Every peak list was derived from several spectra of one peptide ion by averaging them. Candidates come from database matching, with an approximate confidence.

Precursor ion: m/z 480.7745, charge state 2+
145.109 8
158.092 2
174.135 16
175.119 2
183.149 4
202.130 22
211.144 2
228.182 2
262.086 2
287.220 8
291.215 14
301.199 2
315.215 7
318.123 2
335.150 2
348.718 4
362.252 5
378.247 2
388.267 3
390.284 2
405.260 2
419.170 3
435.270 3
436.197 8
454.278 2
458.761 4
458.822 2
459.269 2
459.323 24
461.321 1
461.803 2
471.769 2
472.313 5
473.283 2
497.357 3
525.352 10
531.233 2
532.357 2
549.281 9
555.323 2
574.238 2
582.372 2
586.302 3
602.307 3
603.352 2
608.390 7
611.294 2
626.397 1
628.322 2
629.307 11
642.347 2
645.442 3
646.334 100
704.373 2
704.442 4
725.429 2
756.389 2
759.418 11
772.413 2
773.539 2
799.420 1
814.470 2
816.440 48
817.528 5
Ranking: {"(+144.10)-GLPLTC(+57.02)R": "99%"}
Mods: an iTRAQ 4-plex tag on the N-terminus and carbamidomethylation on C6; Formula: C38[13C]3H73N12[15N]O11S; Cleavages seen: 6 of 6; Residues the ladder does not order: none
Peak assignments:
* 145.11 = cleaved tag
* 158.09 = y1-NH3
* 174.14 = a1
* 175.12 = y1
* 183.15 = int. LP-CO
* 202.13 = b1
* 211.14 = int. LP
* 262.09 = int. TC(+57.02)
* 287.22 = a2
* 315.22 = b2
* 318.12 = y2-NH3
* 335.15 = y2
* 419.17 = y3-NH3
* 436.20 = y3
* 471.77 = precursor-H2O++
* 497.36 = a4
* 525.35 = b4
* 549.28 = y4
* 608.39 = b5-H2O
* 626.40 = b5
* 628.32 = y5-H2O
* 629.31 = y5-NH3
* 646.33 = y5
* 759.42 = y6

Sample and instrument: This one is from Plasmodium falciparum. The data were collected using HCD fragmentation.